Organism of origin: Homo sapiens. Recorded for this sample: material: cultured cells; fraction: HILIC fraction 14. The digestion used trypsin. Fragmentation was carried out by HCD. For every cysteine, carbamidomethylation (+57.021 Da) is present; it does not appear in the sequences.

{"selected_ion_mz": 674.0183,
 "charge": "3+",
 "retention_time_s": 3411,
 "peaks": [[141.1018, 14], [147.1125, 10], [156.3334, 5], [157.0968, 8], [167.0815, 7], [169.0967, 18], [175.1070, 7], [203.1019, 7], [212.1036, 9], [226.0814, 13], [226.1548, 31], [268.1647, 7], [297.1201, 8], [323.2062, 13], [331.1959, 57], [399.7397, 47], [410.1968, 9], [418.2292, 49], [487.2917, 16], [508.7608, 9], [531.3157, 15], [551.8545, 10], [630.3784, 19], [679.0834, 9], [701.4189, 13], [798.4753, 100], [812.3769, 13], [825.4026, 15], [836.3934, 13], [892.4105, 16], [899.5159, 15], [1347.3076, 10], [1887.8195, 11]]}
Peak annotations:
147.1125  y1+
331.1959  y3+
418.2292  y4+
531.3157  y5+
630.3784  y6+
701.4189  y7+
798.4753  y8+
399.7397  y8++
899.5159  y9+
226.0814  b2+
297.1201  b3+
892.4105  b9+
157.0968  y3-H2O++
141.1018  internal AP-CO
169.0967  internal AP
226.1548  internal PK
268.1647  internal PAV
323.2062  internal PPK
Top hit: (pyro)-QNAPPKGTDTQTPAVLSPSK
Probability: 0.99
Close rivals: none in contention
Modified residues: cyclisation to pyroglutamate on the N-terminus; Chemical formula: C87H142N24O31; Precursor mass error: +2.9 ppm; Source protein: 28S rRNA (cytosine(4447)-C(5))-methyltransferase (NOP2, P46087); Protein's organism: Homo sapiens; Observed mass: 2019.033 Da; Order not fixed by the main ion series: Q1-N2, P4-D9, T10-Q11, P18-S19